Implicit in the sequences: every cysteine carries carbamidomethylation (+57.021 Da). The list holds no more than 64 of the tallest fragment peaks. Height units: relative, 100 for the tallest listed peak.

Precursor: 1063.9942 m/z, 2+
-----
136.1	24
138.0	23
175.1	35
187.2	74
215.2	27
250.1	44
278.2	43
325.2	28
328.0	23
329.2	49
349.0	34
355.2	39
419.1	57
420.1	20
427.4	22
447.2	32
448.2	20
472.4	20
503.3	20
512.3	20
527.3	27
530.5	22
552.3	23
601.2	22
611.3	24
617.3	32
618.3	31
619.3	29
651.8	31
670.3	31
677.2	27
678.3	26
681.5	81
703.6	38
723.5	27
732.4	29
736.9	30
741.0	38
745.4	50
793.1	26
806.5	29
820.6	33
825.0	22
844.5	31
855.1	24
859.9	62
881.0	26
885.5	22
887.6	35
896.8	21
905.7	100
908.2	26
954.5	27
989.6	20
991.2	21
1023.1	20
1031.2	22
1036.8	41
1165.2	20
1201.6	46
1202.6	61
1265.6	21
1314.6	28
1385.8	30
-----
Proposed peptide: TLNYADALGGENYPQTPM[Oxidation]R (probable)
Modified residues: oxidation on M18
Chemical formula: C91H139N25O32S
Calculated monoisotopic mass: 2125.9739 Da
Explained intensity: 23%
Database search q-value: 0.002
Organism: Fusarium oxysporum
Order taken from the database: T1-L2, Y4-L8, G9-N12, P14-T16, P17-M18
Peaks accounted for: 136.1: imm Y | 175.1: y1 | 187.2: a2 | 215.2: b2 | 329.2: b3 | 419.1: y3 | 420.1: y3 13C | 732.4: b7-NH3 | 745.4: y6 | 844.5: b8-H2O | 908.2: y7 | 1201.6: b12-H2O | 1265.6: y11

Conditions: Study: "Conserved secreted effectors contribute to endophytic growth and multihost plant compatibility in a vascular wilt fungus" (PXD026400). The biological material was derived from Fusarium oxysporum f. sp. lycopersici 4287. Sample details: strain: 4287; extract: secreted proteins, 3 kDa cutoff concentrate, in-gel trypsin digest. Enzyme: trypsin. Tandem mass spectra were obtained on LTQ Orbitrap Elite. Low-resolution MS/MS; allow 0.5 m/z on fragment masses.